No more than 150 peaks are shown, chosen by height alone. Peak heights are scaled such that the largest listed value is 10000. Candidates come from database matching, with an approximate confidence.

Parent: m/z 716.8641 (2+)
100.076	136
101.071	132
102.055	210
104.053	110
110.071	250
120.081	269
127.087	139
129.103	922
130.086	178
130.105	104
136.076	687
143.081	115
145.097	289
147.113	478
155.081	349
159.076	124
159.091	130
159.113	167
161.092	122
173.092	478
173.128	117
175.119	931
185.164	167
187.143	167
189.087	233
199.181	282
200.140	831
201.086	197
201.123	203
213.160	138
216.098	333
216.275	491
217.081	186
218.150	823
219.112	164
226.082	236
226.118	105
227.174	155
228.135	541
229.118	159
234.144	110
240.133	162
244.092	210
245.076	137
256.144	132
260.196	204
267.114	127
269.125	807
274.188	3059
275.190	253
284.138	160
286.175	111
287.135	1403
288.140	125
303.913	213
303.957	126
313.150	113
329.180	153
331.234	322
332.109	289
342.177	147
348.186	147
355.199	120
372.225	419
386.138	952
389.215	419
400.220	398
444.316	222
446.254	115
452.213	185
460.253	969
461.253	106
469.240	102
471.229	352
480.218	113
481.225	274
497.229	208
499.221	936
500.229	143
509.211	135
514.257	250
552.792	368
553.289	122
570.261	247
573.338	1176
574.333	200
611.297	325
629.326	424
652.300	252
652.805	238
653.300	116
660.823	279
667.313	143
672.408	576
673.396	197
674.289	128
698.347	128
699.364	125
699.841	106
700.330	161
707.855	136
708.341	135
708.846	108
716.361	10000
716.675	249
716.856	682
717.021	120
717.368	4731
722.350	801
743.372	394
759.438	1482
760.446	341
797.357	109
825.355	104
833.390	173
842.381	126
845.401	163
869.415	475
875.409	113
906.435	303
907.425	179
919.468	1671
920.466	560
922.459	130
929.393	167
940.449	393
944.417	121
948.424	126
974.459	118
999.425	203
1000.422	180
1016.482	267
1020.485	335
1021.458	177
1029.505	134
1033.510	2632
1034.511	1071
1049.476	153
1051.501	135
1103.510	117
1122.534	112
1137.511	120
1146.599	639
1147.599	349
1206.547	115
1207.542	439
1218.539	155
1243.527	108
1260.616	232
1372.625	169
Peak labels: 274.188 (y2) | 1033.510 (y9) | 919.468 (y8) | 759.438 (y7) | 287.135 (b3) | 573.338 (y5) | 1034.511 (y9+i) | 460.253 (y4) | 175.119 (y1) | 200.140 (int. NL-CO) | 269.125 (b3-H2O) | 1146.599 (y10) | 672.408 (y6) | 920.466 (y8+i) | 228.135 (int. NL) | 173.092 (b2) | 372.225 (a4) | 389.215 (y3) | 400.220 (b4) | 155.081 (b2-H2O) | 1147.599 (y10+i) | 760.446 (y7+i) | 216.098 (int. TN) | 145.097 (a2) | 1016.482 (y9-NH3) | 275.190 (y2+i) | 514.257 (b5) | 185.164 (int. VI-CO) | 329.180 (int. TNL) | 342.177 (int. NLN) | 213.160 (int. VI) | 707.855 (precursor-H2O^2) | 674.289 (b6) | 842.381 (b8-H2O) | 288.140 (b3+i) | 461.253 (y4+i)
Assignment: ATNLNC[Carbamidomethyl]SVIADVR
Conf.: near certain, 99%
Runners-up: none close
Elemental formula: C58H101N19O21S; Monoisotopic mass: 1431.7140 Da; Error: -0.3 ppm; Explained intensity: 37%; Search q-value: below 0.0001; Protein match: Large ribosomal subunit protein mL53 (Mrpl53, Q9D1H8); Position in protein: 44-56; Observed mass: 1431.714 Da; Order taken from the database: A1-T2

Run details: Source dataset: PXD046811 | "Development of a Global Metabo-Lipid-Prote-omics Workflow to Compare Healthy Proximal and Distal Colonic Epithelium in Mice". The sample material stems from Mus musculus. Experimental condition: genotype: wild type; health: healthy. Proteolytic enzyme: trypsin. Data were collected with HCD fragmentation on Q Exactive HF-X.